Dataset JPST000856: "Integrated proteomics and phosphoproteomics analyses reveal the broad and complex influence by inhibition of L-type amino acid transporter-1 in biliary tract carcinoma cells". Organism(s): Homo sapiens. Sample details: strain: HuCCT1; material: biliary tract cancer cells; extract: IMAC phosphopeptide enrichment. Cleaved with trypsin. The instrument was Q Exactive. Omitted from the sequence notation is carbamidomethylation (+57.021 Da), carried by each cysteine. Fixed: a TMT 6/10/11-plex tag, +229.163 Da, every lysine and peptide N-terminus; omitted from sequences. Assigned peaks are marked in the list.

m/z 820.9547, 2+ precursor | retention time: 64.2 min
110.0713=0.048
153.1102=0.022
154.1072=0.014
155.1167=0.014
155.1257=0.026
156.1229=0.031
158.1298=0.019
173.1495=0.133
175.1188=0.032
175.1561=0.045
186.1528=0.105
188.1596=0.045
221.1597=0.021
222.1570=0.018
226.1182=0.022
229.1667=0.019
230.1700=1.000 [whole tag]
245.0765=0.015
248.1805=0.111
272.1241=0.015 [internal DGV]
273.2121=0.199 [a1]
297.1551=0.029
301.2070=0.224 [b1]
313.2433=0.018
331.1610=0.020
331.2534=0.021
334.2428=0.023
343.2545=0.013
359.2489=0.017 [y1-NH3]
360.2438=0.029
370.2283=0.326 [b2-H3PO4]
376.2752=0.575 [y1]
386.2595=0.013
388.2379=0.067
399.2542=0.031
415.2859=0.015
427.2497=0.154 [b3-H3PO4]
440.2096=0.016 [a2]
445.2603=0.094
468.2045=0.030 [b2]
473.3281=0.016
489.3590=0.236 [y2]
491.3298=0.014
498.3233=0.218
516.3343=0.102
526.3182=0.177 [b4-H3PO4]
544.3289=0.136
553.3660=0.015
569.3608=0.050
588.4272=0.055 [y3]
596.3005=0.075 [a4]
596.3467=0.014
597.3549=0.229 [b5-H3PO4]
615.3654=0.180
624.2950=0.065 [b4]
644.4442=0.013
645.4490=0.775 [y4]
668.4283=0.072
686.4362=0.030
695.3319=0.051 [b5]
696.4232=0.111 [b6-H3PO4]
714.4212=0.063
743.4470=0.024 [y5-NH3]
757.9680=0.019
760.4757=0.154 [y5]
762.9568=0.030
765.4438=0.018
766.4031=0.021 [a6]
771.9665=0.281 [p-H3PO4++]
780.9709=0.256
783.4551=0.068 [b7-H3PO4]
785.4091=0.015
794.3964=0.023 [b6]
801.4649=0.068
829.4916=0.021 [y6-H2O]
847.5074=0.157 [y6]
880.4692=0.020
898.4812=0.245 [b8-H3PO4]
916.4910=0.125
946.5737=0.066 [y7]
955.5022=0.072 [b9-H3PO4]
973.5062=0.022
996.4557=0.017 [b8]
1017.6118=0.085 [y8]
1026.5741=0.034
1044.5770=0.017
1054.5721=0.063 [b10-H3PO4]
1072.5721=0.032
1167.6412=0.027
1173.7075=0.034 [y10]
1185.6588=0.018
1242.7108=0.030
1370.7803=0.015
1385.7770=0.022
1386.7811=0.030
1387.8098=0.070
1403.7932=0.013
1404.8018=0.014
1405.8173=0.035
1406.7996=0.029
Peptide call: AS[Phospho]GVAVSDGVIK (0.99)
Mods: phosphorylation on S2
Share of listed intensity explained: 65%
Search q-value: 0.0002
Source protein: Cofilin-1 (CFL1, P23528)
Species: Homo sapiens
Measured neutral mass: 1639.895 Da
Stretches of unproven order: G3-V4